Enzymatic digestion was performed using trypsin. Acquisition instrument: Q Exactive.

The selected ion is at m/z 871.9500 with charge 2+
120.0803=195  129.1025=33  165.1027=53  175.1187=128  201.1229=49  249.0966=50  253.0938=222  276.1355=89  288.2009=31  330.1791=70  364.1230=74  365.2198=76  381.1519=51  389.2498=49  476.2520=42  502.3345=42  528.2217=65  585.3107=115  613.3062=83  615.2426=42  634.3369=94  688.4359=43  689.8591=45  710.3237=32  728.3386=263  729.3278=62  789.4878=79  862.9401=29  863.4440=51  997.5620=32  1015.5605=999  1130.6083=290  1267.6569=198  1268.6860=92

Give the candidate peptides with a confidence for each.
1. LSFQHDPETSVLTLR (prob. 0.90)

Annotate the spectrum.
1015.5605 y9; 1130.6083 y10; 728.3386 b6; 253.0938 int HD; 1267.6569 y11; 120.0803 imm(F); 175.1187 y1; 585.3107 a5; 634.3369 y11^2; 276.1355 int FQ; 613.3062 b5; 789.4878 y7; 330.1791 b3-H2O; 528.2217 int FQHD; 863.4440 parent-NH3^2; 381.1519 int QHD; 389.2498 y3; 201.1229 b2; 689.8591 y12-NH3^2; 688.4359 y6; 502.3345 y4; 476.2520 b4; 710.3237 b6-H2O; 997.5620 y9-H2O; 288.2009 y2; 862.9401 parent-H2O^2

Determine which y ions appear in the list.
y1, y2, y3, y4, y6, y7, y9, y10 and y11.

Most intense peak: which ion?
The signal at m/z 1015.5605 is annotated y9: the last 9 residues (PETSVLTLR), charge 1+.

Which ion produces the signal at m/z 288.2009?
Identity of m/z 288.2009: y2 - the last 2 residues (LR), charge 1+.